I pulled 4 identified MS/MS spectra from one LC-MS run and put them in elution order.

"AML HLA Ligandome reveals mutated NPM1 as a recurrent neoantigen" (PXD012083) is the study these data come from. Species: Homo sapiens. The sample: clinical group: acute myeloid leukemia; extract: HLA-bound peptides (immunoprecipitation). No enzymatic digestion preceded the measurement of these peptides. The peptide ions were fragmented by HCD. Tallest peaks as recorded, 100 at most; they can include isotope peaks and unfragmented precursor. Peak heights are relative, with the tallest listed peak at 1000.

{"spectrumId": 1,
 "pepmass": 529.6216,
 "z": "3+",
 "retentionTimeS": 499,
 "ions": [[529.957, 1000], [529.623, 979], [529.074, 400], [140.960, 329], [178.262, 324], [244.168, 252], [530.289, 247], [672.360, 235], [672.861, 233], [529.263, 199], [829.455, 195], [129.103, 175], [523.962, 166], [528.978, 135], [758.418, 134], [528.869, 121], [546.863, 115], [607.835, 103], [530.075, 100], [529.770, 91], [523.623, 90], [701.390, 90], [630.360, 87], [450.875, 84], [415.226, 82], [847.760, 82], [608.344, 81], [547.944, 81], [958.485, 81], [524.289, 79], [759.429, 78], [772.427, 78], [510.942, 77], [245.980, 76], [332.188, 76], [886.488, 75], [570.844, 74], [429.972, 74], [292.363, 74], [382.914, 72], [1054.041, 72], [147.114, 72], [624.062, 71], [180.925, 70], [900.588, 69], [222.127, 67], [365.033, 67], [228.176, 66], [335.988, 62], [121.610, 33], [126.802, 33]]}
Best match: RKVSSAEGAAKEEPK, 99%
Modified residues: none | Precursor error: +0.4 ppm | Matched intensity: 56% | Organism: Homo sapiens
Fragment annotation:
y1 +K 147.114
y2 +P 244.168
y5 +KEE 630.360
y6 +A 701.390
y7 +A 772.427
y8 +G 829.455
y8²⁺ 415.226
y9 +E 958.485
b7 758.418
b9 +GA 886.488
b12²⁺ +AKE 607.835
b13²⁺ +E 672.360
y1-H2O 129.103
p-H2O³⁺ 523.623
p³⁺ 529.623
p-H2O³⁺ isotope 523.962
p³⁺ isotope 529.957
p³⁺ 2nd isotope 530.289
b13²⁺ isotope 672.861

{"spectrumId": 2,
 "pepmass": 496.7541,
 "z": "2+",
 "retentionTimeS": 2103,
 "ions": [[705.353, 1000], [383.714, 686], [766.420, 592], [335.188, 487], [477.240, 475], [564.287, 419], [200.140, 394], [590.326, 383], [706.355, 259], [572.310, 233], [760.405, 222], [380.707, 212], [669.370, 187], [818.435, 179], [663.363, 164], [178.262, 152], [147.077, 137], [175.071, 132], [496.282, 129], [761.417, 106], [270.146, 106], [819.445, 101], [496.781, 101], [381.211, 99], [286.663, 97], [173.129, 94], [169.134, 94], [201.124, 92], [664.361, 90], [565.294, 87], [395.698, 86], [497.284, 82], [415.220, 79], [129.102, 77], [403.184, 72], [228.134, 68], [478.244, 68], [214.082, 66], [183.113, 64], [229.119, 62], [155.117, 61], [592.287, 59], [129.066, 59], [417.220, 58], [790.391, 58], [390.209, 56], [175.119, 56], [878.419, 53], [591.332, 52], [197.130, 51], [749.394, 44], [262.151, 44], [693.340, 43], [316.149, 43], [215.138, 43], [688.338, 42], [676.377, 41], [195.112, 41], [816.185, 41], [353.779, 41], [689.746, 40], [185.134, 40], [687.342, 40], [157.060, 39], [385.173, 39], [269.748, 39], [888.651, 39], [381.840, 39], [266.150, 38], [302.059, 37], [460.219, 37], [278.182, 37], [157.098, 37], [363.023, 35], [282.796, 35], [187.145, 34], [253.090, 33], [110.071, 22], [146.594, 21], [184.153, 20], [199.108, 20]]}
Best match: SSIDISQSR, 99%
Modified residues: none | Precursor error: +0.2 ppm | Matched intensity: 37% | Organism: Homo sapiens
Fragment annotation:
y1 +R 175.119
y2 +S 262.151
y3 +Q 390.209
y4 +S 477.240
y5 +I 590.326
y6 +D 705.353
y7 +I 818.435
b2 +SS 175.071
b4 +ID 403.184
y4-NH3 460.219
y5-H2O 572.310
y5-H2O²⁺ 286.663
y6-H2O 687.342
b2-H2O 157.060
b3-H2O 270.146
b4-H2O 385.173
a2 147.077
internal SID 316.149
y4 isotope 478.244
y5 isotope 591.332
y6 isotope 706.355
y7 isotope 819.445

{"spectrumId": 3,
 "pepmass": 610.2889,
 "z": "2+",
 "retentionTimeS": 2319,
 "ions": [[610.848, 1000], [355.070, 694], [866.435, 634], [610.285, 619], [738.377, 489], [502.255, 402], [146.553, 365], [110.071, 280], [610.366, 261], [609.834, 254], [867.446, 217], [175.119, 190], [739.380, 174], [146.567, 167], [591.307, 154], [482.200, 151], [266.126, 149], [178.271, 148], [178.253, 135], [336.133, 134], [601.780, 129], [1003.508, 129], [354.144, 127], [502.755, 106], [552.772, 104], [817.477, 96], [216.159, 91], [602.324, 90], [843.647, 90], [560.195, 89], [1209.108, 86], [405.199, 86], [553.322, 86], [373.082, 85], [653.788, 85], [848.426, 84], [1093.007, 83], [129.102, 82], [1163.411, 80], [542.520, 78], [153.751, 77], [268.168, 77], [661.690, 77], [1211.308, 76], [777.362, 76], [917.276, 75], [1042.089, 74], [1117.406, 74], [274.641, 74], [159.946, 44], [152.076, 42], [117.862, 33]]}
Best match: DTHQFSVTER, 99%
Modified residues: none | Precursor error: +0.3 ppm | Matched intensity: 46% | Organism: Homo sapiens
Fragment annotation:
y1 +R 175.119
y5 591.307
y6 +F 738.377
y7 +Q 866.435
y8 +H 1003.508
y8²⁺ 502.255
y9²⁺ +T 552.772
b3 +DTH 354.144
b4 +Q 482.200
y7-H2O 848.426
b3-H2O 336.133
p-NH3²⁺ 601.780
p²⁺ 610.285
internal HQ 266.126
Imm-H 110.071
y8²⁺ isotope 502.755
y6 isotope 739.380
y7 isotope 867.446

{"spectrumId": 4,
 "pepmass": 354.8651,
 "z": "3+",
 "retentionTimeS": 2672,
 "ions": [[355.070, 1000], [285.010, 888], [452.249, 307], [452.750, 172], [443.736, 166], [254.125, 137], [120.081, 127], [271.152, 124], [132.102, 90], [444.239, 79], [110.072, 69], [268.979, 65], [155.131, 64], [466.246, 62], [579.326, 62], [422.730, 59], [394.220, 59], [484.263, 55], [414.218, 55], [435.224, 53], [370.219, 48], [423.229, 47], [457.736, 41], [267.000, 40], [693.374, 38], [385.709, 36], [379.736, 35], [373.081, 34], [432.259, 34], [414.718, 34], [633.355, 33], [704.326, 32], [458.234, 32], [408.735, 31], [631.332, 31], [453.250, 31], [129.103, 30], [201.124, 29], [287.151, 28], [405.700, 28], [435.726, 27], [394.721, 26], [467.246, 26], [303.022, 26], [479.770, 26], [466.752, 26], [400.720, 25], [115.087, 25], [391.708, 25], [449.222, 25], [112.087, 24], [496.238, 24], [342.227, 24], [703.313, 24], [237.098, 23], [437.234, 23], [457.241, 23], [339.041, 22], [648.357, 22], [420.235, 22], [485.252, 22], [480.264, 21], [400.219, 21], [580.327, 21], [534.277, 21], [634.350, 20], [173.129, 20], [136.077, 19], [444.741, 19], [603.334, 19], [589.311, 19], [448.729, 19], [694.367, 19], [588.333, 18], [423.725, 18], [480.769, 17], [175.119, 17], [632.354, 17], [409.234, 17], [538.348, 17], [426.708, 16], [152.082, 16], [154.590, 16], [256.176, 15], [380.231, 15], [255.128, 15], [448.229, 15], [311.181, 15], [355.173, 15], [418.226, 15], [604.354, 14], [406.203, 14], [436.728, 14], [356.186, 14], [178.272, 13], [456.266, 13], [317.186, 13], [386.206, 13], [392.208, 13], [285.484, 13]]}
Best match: NRVNFRGSL, 99%
Modified residues: none | Precursor error: +0.4 ppm | Matched intensity: 26% | Organism: Homo sapiens
Fragment annotation:
y1 +L 132.102
y4 +RGS 432.259
y5 +F 579.326
y6 +N 693.374
b2 +NR 271.152
b2²⁺ 136.077
b3 +V 370.219
b4 +N 484.263
b5 +F 631.332
b6²⁺ +R 394.220
b7²⁺ +G 422.730
b8²⁺ +S 466.246
y2-H2O 201.124
b2-NH3 254.125
b6-NH3²⁺ 385.709
b7-NH3²⁺ 414.218
b8-H2O²⁺ 457.241
b8-NH3²⁺ 457.736
a3 342.227
a4 456.266
a5 603.334
internal FRGS 448.229
Imm-R-NH3 112.087
Imm-F 120.081
b2-NH3 isotope 255.128
b6²⁺ isotope 394.721
b7-NH3²⁺ isotope 414.718
b7²⁺ isotope 423.229
b8-NH3²⁺ isotope 458.234
b8²⁺ isotope 466.752
y5 isotope 580.327